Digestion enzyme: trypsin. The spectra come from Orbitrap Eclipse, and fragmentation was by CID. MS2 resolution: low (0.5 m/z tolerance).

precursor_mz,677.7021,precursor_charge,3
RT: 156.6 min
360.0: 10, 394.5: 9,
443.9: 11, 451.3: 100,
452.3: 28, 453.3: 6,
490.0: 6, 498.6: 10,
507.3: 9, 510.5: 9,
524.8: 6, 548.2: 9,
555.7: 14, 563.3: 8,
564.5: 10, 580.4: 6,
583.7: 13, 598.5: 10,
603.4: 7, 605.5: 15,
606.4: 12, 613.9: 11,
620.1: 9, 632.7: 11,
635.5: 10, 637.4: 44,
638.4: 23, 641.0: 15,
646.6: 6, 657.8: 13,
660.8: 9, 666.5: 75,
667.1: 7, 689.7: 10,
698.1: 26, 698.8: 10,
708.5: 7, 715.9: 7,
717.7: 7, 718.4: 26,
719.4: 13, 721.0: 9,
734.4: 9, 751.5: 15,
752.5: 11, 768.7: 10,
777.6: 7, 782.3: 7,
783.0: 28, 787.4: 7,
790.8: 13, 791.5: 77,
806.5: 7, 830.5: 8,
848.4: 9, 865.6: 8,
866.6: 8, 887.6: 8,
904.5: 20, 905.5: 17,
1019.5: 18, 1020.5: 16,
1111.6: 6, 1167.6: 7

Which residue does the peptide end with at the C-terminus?
Lysine [K].

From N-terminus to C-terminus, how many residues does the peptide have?
The peptide has 11 residues.

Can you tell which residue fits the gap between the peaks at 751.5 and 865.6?
Gap 114.1: asparagine (N), residue mass 114.0.

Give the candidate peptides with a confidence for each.
[TMTpro]-NWLSVDFNNWK[TMTpro] (confidence 99%)

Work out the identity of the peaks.
y1 at 451.3, y2 at 637.4, y3 at 751.5, y4 at 865.6, y6^2 at 564.5, y7^2 at 613.9, b3 at 718.4, b5 at 904.5, b6 at 1019.5, b6^2 at 510.5, b8^2 at 641.0, b9^2 at 698.1, b10^2 at 790.8, y3-17 at 734.4, b4-18 at 787.4, b5-17 at 887.6, b5-18^2 at 443.9, y1+i at 452.3, y2+i at 638.4, b3+i at 719.4

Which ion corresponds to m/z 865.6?
The signal at m/z 865.6 corresponds to y4, namely the last 4 residues (NNWK), charge 1+.

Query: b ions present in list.
b3, b5, b6, b8, b9 and b10.

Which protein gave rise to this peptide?
Prostaglandin E synthase 3 (PTGES3, Q15185), residues 97 to 107.

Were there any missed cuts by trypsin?
No, none.